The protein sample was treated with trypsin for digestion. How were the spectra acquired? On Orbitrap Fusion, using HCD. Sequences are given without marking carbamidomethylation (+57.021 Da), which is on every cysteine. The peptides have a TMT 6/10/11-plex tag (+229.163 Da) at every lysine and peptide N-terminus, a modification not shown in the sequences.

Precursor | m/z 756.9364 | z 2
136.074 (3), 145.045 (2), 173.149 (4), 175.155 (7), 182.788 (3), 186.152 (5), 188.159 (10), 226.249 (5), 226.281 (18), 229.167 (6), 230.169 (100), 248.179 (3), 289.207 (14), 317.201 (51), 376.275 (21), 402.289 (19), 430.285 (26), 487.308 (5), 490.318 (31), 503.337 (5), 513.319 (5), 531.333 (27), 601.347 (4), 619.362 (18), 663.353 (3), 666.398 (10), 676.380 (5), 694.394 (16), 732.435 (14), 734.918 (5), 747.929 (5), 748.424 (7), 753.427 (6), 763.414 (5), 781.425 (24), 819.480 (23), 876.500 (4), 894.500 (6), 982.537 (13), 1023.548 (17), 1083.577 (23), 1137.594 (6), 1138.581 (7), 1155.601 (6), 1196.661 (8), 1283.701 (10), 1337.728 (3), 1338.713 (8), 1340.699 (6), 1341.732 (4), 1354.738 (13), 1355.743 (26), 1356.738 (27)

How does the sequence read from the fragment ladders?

A neutral mass of 1511.858 Da follows from the precursor at m/z 756.9364 with charge 2+.

y ions: C-terminus first, starting mass water plus a proton (19.018):
y1 376.275: +357.257 = K(+229.16)
y2 490.318: +114.043 = N
y3 619.362: +129.044 = E
y4 732.435: +113.073 = L/I
y5 819.480: +87.045 = S
y6 982.537: +163.057 = Y
y7 1083.577: +101.040 = T
y8 1196.661: +113.084 = L/I
Gap from the last y ion to MH+: 316.20 = S with the terminal +229.16

b series, read from the N-terminus, beginning at a proton (1.007):
b1 317.201: +316.194 = S with the terminal +229.16
b2 430.285: +113.084 = L/I
b3 531.333: +101.048 = T
b4 694.394: +163.061 = Y
b5 781.425: +87.031 = S
b6 894.500: +113.075 = L/I
b7 1023.548: +129.048 = E
b8 1137.594: +114.046 = N
From the last b ion to the whole peptide (MH+ - H2O): 357.26 = K(+229.16)

Match: SITYSLENK, calculated mass 1511.860 Da. The ladders do not distinguish L from I.

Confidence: 99%
Fragment assignments: 376.275 is y1 | 490.318 is y2 | 619.362 is y3 | 732.435 is y4 | 819.480 is y5 | 982.537 is y6 | 1083.577 is y7 | 1196.661 is y8 | 317.201 is b1 | 430.285 is b2 | 531.333 is b3 | 694.394 is b4 | 781.425 is b5 | 894.500 is b6 | 1023.548 is b7 | 1137.594 is b8 | 601.347 is y3-H2O | 513.319 is b3-H2O | 676.380 is b4-H2O | 763.414 is b5-H2O | 876.500 is b6-H2O | 289.207 is a1 | 402.289 is a2 | 503.337 is a3 | 666.398 is a4 | 753.427 is a5 | 747.929 is precursor-H2O^2 | 748.424 is precursor-NH3^2 | 136.074 is Y immonium | 230.169 is cleaved tag